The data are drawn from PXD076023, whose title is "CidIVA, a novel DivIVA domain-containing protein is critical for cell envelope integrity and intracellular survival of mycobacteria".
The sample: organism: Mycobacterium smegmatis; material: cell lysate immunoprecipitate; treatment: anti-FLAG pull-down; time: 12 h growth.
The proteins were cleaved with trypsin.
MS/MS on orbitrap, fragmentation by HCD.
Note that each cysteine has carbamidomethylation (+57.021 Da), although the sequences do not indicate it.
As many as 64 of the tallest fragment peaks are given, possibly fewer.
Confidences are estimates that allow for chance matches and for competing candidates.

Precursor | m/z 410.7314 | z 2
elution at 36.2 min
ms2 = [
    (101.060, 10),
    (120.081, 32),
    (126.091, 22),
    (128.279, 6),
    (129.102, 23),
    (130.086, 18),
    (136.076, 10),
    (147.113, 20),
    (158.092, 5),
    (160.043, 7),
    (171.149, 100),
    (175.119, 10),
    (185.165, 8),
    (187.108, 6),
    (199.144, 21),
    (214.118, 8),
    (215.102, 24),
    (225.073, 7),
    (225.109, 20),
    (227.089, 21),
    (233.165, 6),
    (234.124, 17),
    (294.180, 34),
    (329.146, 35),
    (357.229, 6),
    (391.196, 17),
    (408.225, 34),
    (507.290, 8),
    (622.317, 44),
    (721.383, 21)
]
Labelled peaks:
y1 +K: 147.11
y2 +F: 294.18
y3 +N: 408.23
y4 +V: 507.29
y5 +D: 622.32
y6 +V: 721.38
b2 +VV: 199.14
y1-18: 129.10
y1-17: 130.09
y3-17: 391.20
a2: 171.15
internal VD-28: 187.11
internal VN: 214.12
internal VD: 215.10
internal DVN: 329.15
Imm-F: 120.08
Proposed sequence: VVDVNFK (prob. 99%)
PTMs: none; Molecular formula: C38H61N9O11; Share of listed intensity explained: 74%; Bond coverage: 6 of 6; Neutral mass: 819.448 Da; Stretches of unproven order: none